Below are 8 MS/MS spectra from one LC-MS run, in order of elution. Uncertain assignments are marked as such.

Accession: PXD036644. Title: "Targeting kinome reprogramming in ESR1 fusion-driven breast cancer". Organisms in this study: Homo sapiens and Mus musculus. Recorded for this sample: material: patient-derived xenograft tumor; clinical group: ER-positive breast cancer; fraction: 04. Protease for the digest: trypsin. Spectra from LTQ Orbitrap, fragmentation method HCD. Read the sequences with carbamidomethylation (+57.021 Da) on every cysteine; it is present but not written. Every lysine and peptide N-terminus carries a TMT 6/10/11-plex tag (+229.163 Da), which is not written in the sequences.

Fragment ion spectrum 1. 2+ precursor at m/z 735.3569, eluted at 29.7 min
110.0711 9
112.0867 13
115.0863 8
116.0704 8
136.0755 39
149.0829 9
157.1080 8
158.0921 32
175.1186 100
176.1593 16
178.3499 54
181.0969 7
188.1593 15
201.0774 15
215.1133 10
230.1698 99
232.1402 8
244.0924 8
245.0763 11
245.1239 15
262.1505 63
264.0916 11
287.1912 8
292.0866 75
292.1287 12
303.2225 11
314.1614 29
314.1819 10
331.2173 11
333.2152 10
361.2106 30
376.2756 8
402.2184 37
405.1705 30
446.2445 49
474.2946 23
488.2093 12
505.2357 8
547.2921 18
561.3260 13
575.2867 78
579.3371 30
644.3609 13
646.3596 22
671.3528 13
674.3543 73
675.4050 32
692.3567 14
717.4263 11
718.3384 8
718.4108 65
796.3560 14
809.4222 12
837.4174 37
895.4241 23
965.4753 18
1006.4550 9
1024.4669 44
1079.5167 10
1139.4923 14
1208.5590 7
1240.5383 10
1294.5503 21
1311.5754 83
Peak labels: 175.1186: y1 +R, 262.1505: y2 +S, 505.2357: y4 +NE, 796.3560: y6 +YQ, 895.4241: y7 +V, 1024.4669: y8 +E, 1139.4923: y9 +D, 331.2173: b1 +T, 446.2445: b2 +D, 575.2867: b3 +E, 674.3543: b4 +V, 837.4174: b5 +Y, 965.4753: b6 +Q, 1079.5167: b7 +N, 1208.5590: b8 +E, 157.1080: y1-H2O, 158.0921: y1-NH3, 245.1239: y2-NH3, 488.2093: y4-NH3, 1006.4550: y8-H2O, 303.2225: a1, 547.2921: a3, 646.3596: a4, 809.4222: a5, 244.0924: internal-NE, 245.0763: internal-DE, 292.1287: internal-YQ, 112.0867: imm. R-NH3, 136.0755: imm. Y, 230.1698: intact tag
Suggested sequence: TDEVYQNESR (99%)
Chemical formula: C58[13C]4H97N16[15N]O24; Theoretical neutral mass: 1468.6997 Da; Order taken from the database: none

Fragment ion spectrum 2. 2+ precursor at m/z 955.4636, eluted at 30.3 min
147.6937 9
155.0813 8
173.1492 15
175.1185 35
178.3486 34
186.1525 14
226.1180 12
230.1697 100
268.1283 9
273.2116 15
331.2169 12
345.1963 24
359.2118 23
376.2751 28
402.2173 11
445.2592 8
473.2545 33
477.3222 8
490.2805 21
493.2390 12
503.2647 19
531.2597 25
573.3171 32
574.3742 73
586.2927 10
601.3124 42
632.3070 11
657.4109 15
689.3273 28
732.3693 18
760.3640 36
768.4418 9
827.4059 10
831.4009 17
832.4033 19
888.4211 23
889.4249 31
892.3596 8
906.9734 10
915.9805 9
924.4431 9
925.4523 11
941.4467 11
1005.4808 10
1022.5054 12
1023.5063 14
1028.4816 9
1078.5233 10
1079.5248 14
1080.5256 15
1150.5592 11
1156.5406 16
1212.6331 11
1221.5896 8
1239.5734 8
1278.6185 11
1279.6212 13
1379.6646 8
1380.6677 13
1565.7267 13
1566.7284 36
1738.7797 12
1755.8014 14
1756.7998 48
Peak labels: 175.1185: y1 +R, 586.2927: y6, 827.4059: y9 +GPS, 924.4431: y10 +P, 1078.5233: y12 +GP, 345.1963: b1 +D, 402.2173: b2 +G, 531.2597: b3 +E, 632.3070: b4 +T, 689.3273: b5 +G, 760.3640: b6 +A, 831.4009: b7 +A, 888.4211: b8 +G, 503.2647: a3, 732.3693: a6, 226.1180: internal-AGP, 493.2390: internal-PPGPSG, 230.1697: intact tag, 832.4033: b7 iso1, 889.4249: b8 iso1, 925.4523: y10 iso1, 1079.5248: y12 iso1, 1080.5256: y12 iso2
Suggested sequence: DGETGAAGPPGPSGPAGER via the M+1 peak (99%)
Chemical formula: C76[13C]4H126N23[15N]O30; Theoretical neutral mass: 1907.9176 Da; Order taken from the database: G11-S13, G14-E18

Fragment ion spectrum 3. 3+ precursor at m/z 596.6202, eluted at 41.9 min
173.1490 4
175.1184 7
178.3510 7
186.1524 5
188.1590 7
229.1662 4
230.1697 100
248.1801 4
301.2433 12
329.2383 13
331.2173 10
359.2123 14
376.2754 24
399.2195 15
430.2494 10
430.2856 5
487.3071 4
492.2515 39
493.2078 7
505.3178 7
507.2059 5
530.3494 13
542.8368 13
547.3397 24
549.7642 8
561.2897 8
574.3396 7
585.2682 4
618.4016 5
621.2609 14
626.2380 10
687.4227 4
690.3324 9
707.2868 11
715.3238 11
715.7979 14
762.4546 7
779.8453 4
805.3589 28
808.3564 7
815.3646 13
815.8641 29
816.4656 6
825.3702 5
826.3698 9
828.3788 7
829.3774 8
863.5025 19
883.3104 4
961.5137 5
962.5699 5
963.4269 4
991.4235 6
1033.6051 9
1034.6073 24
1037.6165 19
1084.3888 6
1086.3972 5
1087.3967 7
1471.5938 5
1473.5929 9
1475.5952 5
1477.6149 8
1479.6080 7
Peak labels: -
Suggested sequence: not identified

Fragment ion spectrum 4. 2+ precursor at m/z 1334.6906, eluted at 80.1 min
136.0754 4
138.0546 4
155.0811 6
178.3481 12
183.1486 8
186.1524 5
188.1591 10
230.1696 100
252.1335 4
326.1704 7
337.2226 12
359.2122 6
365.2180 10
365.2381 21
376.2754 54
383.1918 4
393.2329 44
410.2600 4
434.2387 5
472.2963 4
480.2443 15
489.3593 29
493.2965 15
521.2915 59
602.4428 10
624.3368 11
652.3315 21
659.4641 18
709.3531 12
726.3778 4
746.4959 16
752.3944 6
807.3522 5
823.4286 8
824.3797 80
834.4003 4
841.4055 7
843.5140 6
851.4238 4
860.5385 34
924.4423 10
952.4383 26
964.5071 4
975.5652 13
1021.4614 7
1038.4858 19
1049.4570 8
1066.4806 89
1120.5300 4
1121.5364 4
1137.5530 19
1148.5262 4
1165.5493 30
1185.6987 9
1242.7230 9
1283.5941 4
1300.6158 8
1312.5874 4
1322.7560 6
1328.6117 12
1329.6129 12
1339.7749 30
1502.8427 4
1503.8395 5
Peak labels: 376.2754: y1 +K, 489.3593: y2 +L, 602.4428: y3 +L, 659.4641: y4 +G, 746.4959: y5 +S, 860.5385: y6 +N, 975.5652: y7 +D, 1185.6987: y9 +PI, 1242.7230: y10 +G, 1339.7749: y11 +P, 1502.8427: y12 +Y, 393.2329: b1 +Y, 521.2915: b2 +Q, 652.3315: b3 +M, 709.3531: b4 +G, 824.3797: b5 +D, 952.4383: b6 +Q, 1066.4806: b7 +N, 1165.5493: b8 +V, 1328.6117: b9 +Y, 843.5140: y6-NH3, 1322.7560: y11-NH3, 807.3522: b5-NH3, 1049.4570: b7-NH3, 1148.5262: b8-NH3, 365.2381: a1, 493.2965: a2, 624.3368: a3, 924.4423: a6, 1038.4858: a7, 1137.5530: a8, 1300.6158: a9, 155.0811: internal-PG, 252.1335: internal-PGP, 326.1704: internal-PID, 365.2180: internal-PGPI, 383.1918: internal-GPID, 480.2443: internal-PGPID, 136.0754: imm. Y, 230.1696: intact tag, 1329.6129: b9 iso1, 1503.8395: y12 iso1
Suggested sequence: YQMGDQNVYPGPIDNSGLLK via the M+1 peak (99%)
Chemical formula: C113[13C]8H189N27[15N]2O36S; Theoretical neutral mass: 2666.3780 Da; Order taken from the database: P12-I13

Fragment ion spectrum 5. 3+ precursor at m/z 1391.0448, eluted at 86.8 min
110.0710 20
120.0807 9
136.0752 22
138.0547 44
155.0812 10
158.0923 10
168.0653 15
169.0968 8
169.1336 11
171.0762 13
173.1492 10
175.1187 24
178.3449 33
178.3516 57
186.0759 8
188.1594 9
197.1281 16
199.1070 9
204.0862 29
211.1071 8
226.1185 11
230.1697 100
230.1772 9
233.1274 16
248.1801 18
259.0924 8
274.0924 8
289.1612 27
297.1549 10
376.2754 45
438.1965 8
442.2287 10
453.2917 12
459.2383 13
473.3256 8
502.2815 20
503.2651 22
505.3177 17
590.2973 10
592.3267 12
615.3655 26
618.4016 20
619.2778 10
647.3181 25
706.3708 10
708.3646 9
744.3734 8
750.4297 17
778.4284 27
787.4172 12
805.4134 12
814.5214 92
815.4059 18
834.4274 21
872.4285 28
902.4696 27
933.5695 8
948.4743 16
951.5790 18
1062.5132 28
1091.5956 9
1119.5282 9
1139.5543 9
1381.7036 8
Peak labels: 376.2754: y1 +K, 505.3177: y2 +E, 618.4016: y3 +L, 814.5214: y5 +PV, 951.5790: y6 +H, 592.3267: b4, 706.3708: b5 +N, 834.4274: b6 +Q, 948.4743: b7 +N, 1062.5132: b8 +N, 1119.5282: b9 +G, 933.5695: y6-H2O, 442.2287: internal-PVSAS, 110.0710: imm. H, 120.0807: imm. F, 230.1697: intact tag
Suggested sequence: GTGFNQNNGTGSEN[+0.9840]FGLGVVPVSASPSSVEVHPVLEK (80%); else GTGFNQNNGTGSENFGLGVVPVSASPSSVEVHPVLEK via the M+1 peak (10%)

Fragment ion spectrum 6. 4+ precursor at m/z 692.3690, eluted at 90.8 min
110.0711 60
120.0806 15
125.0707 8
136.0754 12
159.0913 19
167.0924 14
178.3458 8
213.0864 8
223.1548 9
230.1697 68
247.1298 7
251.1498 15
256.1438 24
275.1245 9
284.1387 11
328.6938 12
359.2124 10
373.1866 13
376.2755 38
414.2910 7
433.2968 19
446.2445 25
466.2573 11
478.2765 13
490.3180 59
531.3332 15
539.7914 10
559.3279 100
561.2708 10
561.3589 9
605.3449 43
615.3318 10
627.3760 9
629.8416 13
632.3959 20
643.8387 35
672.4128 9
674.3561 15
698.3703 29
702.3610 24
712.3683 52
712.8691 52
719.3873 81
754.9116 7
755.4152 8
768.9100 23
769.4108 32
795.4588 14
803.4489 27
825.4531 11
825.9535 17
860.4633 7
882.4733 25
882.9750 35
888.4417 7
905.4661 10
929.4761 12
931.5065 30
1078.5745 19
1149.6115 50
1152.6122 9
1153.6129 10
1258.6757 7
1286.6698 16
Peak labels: 376.2755: y1 +K, 490.3180: y2 +N, 605.3449: y3 +D, 719.3873: y4 +N, 905.4661: y5 +W, 615.3318: y8++ +LNP, 359.2124: b1 +E, 446.2445: b2 +S, 559.3279: b3 +L, 803.4489: b5 +PF, 931.5065: b6 +Q, 1078.5745: b7 +F, 1149.6115: b8 +A, 1286.6698: b9 +H, 643.8387: b9++, 712.3683: b10++ +H, 768.9100: b11++ +L, 825.4531: b12++ +L, 882.4733: b13++ +N, 702.3610: y4-NH3, 888.4417: y5-NH3, 531.3332: a3, 1258.6757: a9, 223.1548: internal-HL-CO, 247.1298: internal-HH-CO, 251.1498: internal-HL, 256.1438: internal-PW-CO, 275.1245: internal-HH, 284.1387: internal-PW, 373.1866: internal-PFQ, 478.2765: internal-HLLN, 110.0711: imm. H, 120.0806: imm. F, 159.0913: imm. W, 230.1697: intact tag, 712.8691: b10++ iso1, 769.4108: b11++ iso1, 825.9535: b12++ iso1, 882.9750: b13++ iso1
Suggested sequence: ESLPFQFAHHLLNPWNDNK via the M+1 peak (99%)
Chemical formula: C123[13C]8H191N31[15N]2O33; Theoretical neutral mass: 2764.4491 Da; Order taken from the database: P4-F5

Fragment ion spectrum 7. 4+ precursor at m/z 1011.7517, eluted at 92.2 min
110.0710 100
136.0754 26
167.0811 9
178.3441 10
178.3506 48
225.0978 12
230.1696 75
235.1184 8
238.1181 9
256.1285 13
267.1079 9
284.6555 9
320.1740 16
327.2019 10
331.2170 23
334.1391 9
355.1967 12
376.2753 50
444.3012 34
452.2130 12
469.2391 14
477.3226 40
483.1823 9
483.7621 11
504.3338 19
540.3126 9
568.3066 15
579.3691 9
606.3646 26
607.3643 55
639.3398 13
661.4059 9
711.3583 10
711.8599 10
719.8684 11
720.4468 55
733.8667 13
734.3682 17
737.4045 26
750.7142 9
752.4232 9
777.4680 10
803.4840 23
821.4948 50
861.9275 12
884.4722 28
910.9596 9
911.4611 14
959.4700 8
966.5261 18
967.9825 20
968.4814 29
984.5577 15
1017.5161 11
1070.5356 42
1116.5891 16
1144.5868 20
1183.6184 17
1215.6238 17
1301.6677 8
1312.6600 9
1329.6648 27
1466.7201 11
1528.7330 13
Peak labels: 376.2753: y1 +K, 477.3226: y2 +T, 606.3646: y3 +E, 737.4045: y4 +M, 884.4722: y5 +F, 1070.5356: y7 +GE, 1183.6184: y8 +L, 1312.6600: y9 +E, 1528.7330: y11 +SE, 331.2170: b1 +T, 444.3012: b2 +L, 607.3643: b3 +Y, 720.4468: b4 +L, 821.4948: b5 +T, 984.5577: b6 +Y, 1144.5868: b7 +C, 1215.6238: b8 +A, 1329.6648: b9 +N, 1466.7201: b10 +H, 733.8667: b10++, 910.9596: b14++, 967.9825: b15++ +N, 1017.5161: b16++ +V, 803.4840: b5-H2O, 959.4700: b15-NH3++, 579.3691: a3, 1116.5891: a7, 1301.6677: a9, 225.0978: internal-HS, 235.1184: internal-HP, 238.1181: internal-PSA-H2O, 256.1285: internal-PSA, 267.1079: internal-EH, 327.2019: internal-NVL, 334.1391: internal-GEF, 355.1967: internal-PSAV, 469.2391: internal-PSAVN, 483.1823: internal-EHSE, 568.3066: internal-PSAVNV, 110.0710: imm. H, 136.0754: imm. Y, 230.1696: intact tag, 734.3682: b10++ iso1, 911.4611: b14++ iso1, 968.4814: b15++ iso1
Suggested sequence: TLYLTYCANHPSAVNVLTEHSEELGEFMETK via the M+2 peak (98%)
Chemical formula: C173[13C]8H279N41[15N]2O57S2; Theoretical neutral mass: 4040.9905 Da; Order taken from the database: P11-V14, L17-H20, S21-E22, G25-E26

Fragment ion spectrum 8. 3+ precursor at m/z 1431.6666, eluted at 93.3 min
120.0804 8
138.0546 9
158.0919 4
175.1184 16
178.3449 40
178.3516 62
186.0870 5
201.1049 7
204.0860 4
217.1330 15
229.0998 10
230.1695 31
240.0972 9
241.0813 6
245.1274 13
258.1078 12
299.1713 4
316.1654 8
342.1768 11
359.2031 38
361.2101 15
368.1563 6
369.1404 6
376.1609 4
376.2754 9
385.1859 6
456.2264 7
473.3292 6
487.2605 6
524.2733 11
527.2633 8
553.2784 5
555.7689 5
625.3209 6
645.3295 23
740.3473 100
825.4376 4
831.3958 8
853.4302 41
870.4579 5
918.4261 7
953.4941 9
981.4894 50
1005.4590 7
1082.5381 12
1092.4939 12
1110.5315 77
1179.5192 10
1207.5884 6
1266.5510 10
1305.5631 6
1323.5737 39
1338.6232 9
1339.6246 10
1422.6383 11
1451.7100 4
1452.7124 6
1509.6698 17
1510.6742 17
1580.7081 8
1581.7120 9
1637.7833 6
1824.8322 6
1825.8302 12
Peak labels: 175.1184: y1 +R, 359.2031: y3 +PS, 487.2605: y4 +Q, 645.3295: y6 +GT, 831.3958: y8 +GE, 918.4261: y9 +S, 1005.4590: y10 +S, 1092.4939: y11 +S, 1179.5192: y12 +S, 1266.5510: y13 +S, 1323.5737: y14 +G, 1422.6383: y15 +V, 1509.6698: y16 +S, 1580.7081: y17 +A, 1824.8322: y19 +PF, 361.2101: b1 +M, 524.2733: b2 +Y, 625.3209: b3 +T, 740.3473: b4 +D, 853.4302: b5 +I, 981.4894: b6 +Q, 1110.5315: b7 +E, 1207.5884: b8 +P, 1338.6232: b9 +M, 1451.7100: b10 +L, 158.0919: y1-NH3, 245.1274: y2-NH3, 342.1768: y3-NH3, 1305.5631: y14-H2O, 1825.8302: y36-NH3++, 825.4376: a5, 953.4941: a6, 1082.5381: a7, 186.0870: internal-NA, 201.1049: internal-PM-CO, 229.0998: internal-PM, 240.0972: internal-QE-H2O, 258.1078: internal-QE, 299.1713: internal-LNA, 316.1654: internal-PFA, 376.1609: internal-FGGN, 456.2264: internal-PMLN, 527.2633: internal-PMLNA, 120.0804: imm. F, 230.1695: intact tag, 1339.6246: b9 iso1, 1452.7124: b10 iso1, 1510.6742: y16 iso1, 1581.7120: y17 iso1
Suggested sequence: MYTDIQEPMLNAAQEQFGGNPFASVGSSSSSGEGTQPSR via the M+1 peak (75%); else MYTDIQEPMLN[+0.9840]AAQEQFGGNPFASVGSSSSSGEGTQPSR (15%)